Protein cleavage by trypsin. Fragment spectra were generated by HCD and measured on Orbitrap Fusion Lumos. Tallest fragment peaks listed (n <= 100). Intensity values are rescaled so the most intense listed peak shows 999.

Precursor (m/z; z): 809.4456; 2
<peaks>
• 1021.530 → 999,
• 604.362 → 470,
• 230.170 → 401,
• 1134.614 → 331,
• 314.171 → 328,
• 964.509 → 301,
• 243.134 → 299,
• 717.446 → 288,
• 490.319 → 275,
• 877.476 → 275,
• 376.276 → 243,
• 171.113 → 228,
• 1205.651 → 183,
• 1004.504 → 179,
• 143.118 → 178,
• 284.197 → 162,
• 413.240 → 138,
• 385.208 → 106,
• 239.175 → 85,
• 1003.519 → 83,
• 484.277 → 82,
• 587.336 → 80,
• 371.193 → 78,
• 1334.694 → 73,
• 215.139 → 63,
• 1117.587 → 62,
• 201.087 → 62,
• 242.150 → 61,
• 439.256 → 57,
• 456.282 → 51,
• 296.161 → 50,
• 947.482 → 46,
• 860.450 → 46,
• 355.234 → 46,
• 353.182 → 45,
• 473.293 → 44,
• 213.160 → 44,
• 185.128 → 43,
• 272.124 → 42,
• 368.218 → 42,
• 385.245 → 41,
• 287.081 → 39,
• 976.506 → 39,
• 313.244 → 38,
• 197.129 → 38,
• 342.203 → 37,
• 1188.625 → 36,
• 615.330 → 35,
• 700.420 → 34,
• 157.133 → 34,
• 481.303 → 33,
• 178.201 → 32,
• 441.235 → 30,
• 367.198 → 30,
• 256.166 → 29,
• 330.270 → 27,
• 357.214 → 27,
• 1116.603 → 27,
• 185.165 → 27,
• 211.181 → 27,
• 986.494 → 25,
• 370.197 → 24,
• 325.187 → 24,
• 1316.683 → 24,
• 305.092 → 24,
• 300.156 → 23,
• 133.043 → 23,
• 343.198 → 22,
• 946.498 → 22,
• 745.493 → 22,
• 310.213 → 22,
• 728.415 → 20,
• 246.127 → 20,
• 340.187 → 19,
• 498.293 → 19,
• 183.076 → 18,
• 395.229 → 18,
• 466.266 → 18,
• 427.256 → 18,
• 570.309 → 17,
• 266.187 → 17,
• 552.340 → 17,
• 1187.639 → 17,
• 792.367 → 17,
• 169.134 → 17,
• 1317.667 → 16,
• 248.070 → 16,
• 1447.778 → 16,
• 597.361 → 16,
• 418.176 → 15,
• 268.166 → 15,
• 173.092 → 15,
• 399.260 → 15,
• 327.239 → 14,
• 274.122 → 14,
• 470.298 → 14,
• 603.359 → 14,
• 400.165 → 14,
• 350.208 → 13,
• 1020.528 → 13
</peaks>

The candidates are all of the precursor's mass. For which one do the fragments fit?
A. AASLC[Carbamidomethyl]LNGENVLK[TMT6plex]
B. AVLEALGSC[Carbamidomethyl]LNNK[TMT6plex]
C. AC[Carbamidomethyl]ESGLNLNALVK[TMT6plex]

Answer: B, AVLEALGSC[Carbamidomethyl]LNNK[TMT6plex].

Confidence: 0.99
Ions assigned: 133.043 (imm. C(cam)) | 143.118 (a2) | 157.133 (internal AL-CO) | 171.113 (b2) | 173.092 (internal EA-CO) | 183.076 (internal EA-H2O) | 185.128 (internal AL) | 185.165 (internal VL-CO) | 201.087 (internal EA) | 213.160 (internal VL) | 215.139 (internal LE-CO) | 230.170 (cleaved tag) | 242.150 (internal ALG) | 243.134 (internal LE) | 246.127 (internal C[Carbamidomethyl]L-CO) | 248.070 (internal SC[Carbamidomethyl]) | 266.187 (b3-H2O) | 274.122 (internal C[Carbamidomethyl]L) | 284.197 (b3) | 287.081 (internal GSC[Carbamidomethyl]-H2O) | 296.161 (internal LEA-H2O) | 305.092 (internal GSC[Carbamidomethyl]) | 314.171 (internal LEA) | 342.203 (internal VLE) | 371.193 (internal EALG) | 376.276 (y1) | 385.245 (a4) | 395.229 (b4-H2O) | 413.240 (b4) | 418.176 (internal LGSC[Carbamidomethyl]) | 427.256 (internal LEAL) | 456.282 (a5) | 466.266 (b5-H2O) | 473.293 (y2-NH3) | 484.277 (b5) | 490.319 (y2) | 587.336 (y3-NH3) | 597.361 (b6) | 604.362 (y3) | 700.420 (y4-NH3) | 717.446 (y4) | 860.450 (y5-NH3) | 877.476 (y5) | 946.498 (y6-H2O) | 947.482 (y6-NH3) | 964.509 (y6) | 1003.519 (y7-H2O) | 1004.504 (y7-NH3) | 1021.530 (y7) | 1116.603 (y8-H2O) | 1117.587 (y8-NH3) | 1134.614 (y8) | 1187.639 (y9-H2O) | 1188.625 (y9-NH3) | 1205.651 (y9) | 1316.683 (y10-H2O) | 1317.667 (y10-NH3) | 1334.694 (y10) | 1447.778 (y11)